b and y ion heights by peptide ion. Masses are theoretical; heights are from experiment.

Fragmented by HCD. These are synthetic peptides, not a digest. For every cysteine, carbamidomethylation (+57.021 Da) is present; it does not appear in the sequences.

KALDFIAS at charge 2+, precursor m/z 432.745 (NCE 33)
<p m="106.050" h="0.65"/> <y1>;
<p m="177.087" h="0.43"/> <y2>;
<p m="200.139" h="0.05"/> <b2>;
<p m="313.223" h="0.18"/> <b3>;
<p m="428.250" h="0.31"/> <b4>;
<p m="575.319" h="1.00"/> <b5>;
<p m="688.403" h="0.38"/> <b6>;
<p m="759.440" h="0.06"/> <b7>

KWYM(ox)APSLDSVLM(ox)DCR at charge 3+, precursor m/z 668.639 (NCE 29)
<p m="175.119" h="0.08"/> <y1>;
<p m="299.110" h="0.04"/> <y4++>;
<p m="313.144" h="0.02"/> <b4++>;
<p m="315.182" h="0.03"/> <b2>;
<p m="335.150" h="0.36"/> <y2>;
<p m="355.652" h="0.23"/> <y5++>;
<p m="397.189" h="0.02"/> <b6++>;
<p m="405.186" h="0.03"/> <y6++>;
<p m="440.705" h="0.03"/> <b7++>;
<p m="448.702" h="0.02"/> <y7++>;
<p m="450.177" h="0.22"/> <y3>;
<p m="478.245" h="0.05"/> <b3>;
<p m="497.247" h="0.02"/> <b8++>;
<p m="554.760" h="0.05"/> <b9++>;
<p m="562.757" h="0.01"/> <y9++>;
<p m="597.212" h="0.56"/> <y4>;
<p m="647.810" h="0.02"/> <b11++>;
<p m="654.800" h="0.03"/> <y11++>;
<p m="696.317" h="0.32"/> <b5>;
<p m="710.296" h="1.00"/> <y5>;
<p m="793.370" h="0.02"/> <b6>;
<p m="809.364" h="0.13"/> <y6>;
<p m="880.402" h="0.24"/> <b7>;
<p m="896.396" h="0.17"/> <y7>;
<p m="993.486" h="0.10"/> <b8>;
<p m="1011.423" h="0.14"/> <y8>;
<p m="1108.513" h="0.09"/> <b9>;
<p m="1124.507" h="0.02"/> <y9>;
<p m="1195.545" h="0.13"/> <b10>;
<p m="1211.539" h="0.01"/> <y10>;
<p m="1294.614" h="0.08"/> <b11>

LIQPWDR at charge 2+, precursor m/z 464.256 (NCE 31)
<p m="175.119" h="0.23"/> <y1>;
<p m="227.175" h="0.24"/> <b2>;
<p m="287.143" h="0.05"/> <y4++>;
<p m="290.146" h="0.15"/> <y2>;
<p m="355.234" h="0.04"/> <b3>;
<p m="476.225" h="0.11"/> <y3>;
<p m="573.278" h="1.00"/> <y4>;
<p m="701.337" h="0.52"/> <y5>;
<p m="814.421" h="0.07"/> <y6>

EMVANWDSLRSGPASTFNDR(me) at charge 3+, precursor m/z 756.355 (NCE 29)
<p m="189.135" h="0.08"/> <y1>;
<p m="261.090" h="0.32"/> <b2>;
<p m="360.159" h="0.11"/> <b3>;
<p m="431.196" h="0.02"/> <b4>;
<p m="461.225" h="0.06"/> <y8++>;
<p m="565.273" h="0.05"/> <y4>;
<p m="611.302" h="0.10"/> <y11++>;
<p m="666.321" h="0.04"/> <y5>;
<p m="667.844" h="0.06"/> <y12++>;
<p m="711.360" h="0.31"/> <y13++>;
<p m="753.353" h="0.09"/> <y6>;
<p m="768.874" h="0.60"/> <y14++>;
<p m="824.390" h="0.03"/> <y7>;
<p m="861.913" h="0.63"/> <y15++>;
<p m="918.935" h="0.72"/> <y16++>;
<p m="921.442" h="0.05"/> <y8>;
<p m="954.453" h="1.00"/> <y17++>;
<p m="1003.988" h="0.49"/> <y18++>;
<p m="1065.496" h="0.04"/> <y10>

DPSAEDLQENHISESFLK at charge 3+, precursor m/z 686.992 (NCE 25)
<p m="147.113" h="0.05"/> <y1>;
<p m="213.087" h="0.18"/> <b2>;
<p m="260.197" h="0.02"/> <y2>;
<p m="300.119" h="0.17"/> <b3>;
<p m="371.156" h="0.07"/> <b4>;
<p m="480.761" h="0.02"/> <y8++>;
<p m="494.297" h="0.04"/> <y4>;
<p m="500.199" h="0.07"/> <b5>;
<p m="537.783" h="0.05"/> <y9++>;
<p m="602.304" h="0.06"/> <y10++>;
<p m="615.226" h="0.02"/> <b6>;
<p m="618.760" h="0.04"/> <b11++>;
<p m="623.340" h="0.01"/> <y5>;
<p m="666.333" h="0.16"/> <y11++>;
<p m="675.302" h="0.18"/> <b12++>;
<p m="710.372" h="0.09"/> <y6>;
<p m="722.875" h="0.25"/> <y12++>;
<p m="728.310" h="0.02"/> <b7>;
<p m="780.389" h="0.45"/> <y13++>;
<p m="823.456" h="0.05"/> <y7>;
<p m="844.910" h="1.00"/> <y14++>;
<p m="880.429" h="0.64"/> <y15++>;
<p m="923.945" h="0.95"/> <y16++>;
<p m="972.471" h="0.05"/> <y17++>;
<p m="1074.558" h="0.04"/> <y9>;
<p m="1203.600" h="0.02"/> <y10>

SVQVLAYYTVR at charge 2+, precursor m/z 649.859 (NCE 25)
<p m="175.119" h="0.05"/> <y1>;
<p m="187.108" h="0.25"/> <b2>;
<p m="274.187" h="0.05"/> <y2>;
<p m="315.166" h="0.75"/> <b3>;
<p m="375.235" h="0.10"/> <y3>;
<p m="386.703" h="0.01"/> <y6++>;
<p m="414.235" h="0.45"/> <b4>;
<p m="443.245" h="0.03"/> <y7++>;
<p m="527.319" h="0.14"/> <b5>;
<p m="538.298" h="0.26"/> <y4>;
<p m="556.809" h="0.20"/> <y9++>;
<p m="598.356" h="0.08"/> <b6>;
<p m="701.362" h="0.54"/> <y5>;
<p m="761.419" h="0.03"/> <b7>;
<p m="772.399" h="0.94"/> <y6>;
<p m="885.483" h="1.00"/> <y7>;
<p m="984.551" h="0.49"/> <y8>;
<p m="1112.610" h="0.24"/> <y9>